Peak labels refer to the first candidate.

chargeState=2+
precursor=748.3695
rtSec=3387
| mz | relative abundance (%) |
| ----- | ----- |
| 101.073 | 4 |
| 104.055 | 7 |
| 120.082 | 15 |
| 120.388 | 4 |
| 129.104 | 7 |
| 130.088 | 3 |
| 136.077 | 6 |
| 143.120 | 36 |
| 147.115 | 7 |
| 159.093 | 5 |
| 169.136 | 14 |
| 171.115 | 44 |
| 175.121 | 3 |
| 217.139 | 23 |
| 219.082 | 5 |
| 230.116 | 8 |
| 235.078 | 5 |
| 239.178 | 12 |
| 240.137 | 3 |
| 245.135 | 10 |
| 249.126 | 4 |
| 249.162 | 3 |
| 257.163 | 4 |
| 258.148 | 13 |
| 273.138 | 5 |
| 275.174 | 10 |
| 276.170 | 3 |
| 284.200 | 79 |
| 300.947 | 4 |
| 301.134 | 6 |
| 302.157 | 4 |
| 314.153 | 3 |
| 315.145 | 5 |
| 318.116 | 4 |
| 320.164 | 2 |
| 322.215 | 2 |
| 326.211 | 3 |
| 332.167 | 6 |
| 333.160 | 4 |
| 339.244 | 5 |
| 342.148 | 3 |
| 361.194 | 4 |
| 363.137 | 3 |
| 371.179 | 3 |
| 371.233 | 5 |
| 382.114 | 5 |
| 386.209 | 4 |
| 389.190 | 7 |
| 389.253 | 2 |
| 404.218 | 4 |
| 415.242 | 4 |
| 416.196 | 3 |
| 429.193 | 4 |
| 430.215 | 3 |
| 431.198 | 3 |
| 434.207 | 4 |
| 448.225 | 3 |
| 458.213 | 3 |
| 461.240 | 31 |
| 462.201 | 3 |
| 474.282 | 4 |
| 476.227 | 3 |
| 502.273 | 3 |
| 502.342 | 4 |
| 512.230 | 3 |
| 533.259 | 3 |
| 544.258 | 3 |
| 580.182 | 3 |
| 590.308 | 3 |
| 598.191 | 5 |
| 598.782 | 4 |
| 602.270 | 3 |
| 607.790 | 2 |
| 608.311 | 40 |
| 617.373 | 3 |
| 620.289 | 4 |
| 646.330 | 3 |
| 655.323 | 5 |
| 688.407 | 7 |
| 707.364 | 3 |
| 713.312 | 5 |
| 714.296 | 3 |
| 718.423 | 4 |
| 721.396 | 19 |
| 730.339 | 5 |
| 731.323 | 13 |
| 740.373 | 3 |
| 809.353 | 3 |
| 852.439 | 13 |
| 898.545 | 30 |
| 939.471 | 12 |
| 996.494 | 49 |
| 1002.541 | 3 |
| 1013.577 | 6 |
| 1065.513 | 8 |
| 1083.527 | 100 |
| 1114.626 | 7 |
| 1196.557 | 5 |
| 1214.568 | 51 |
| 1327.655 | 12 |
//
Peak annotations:
- 175.121: y1+ +R
- 276.170: y2+ +T
- 389.253: y3+ +L
- 502.342: y4+ +L
- 617.373: y5+ +D
- 688.407: y6+ +A
- 898.545: y8+ +PI
- 1013.577: y9+ +D
- 1114.626: y10+ +T
- 235.078: b2+ +M[+15.9949]S
- 382.114: b3+ +M[+15.9949]
- 598.191: b5+ +TD
- 318.116: b3-CH4SO+
- 580.182: b5-H2O+
- 104.055: M immonium
Top hit: M[+15.9949]SM[+15.9949]TDPIADLLTR, highly likely, 90%
PTMs: oxidation on M1 and oxidation on M3 | Formula: C61H106N16O23S2 | Matched intensity: 10% | Cleavages seen: 10 of 12 | Neutral mass: 1494.724 Da | Residues the ladder does not order: M1-S2, P6-I7

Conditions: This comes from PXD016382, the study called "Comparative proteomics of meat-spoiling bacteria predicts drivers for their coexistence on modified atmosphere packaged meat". Recorded for this sample: material: bacterial cells; medium: meat simulation medium; time: exponential growth phase. Digestion protease: trypsin. These are HCD spectra acquired on Q Exactive HF-X.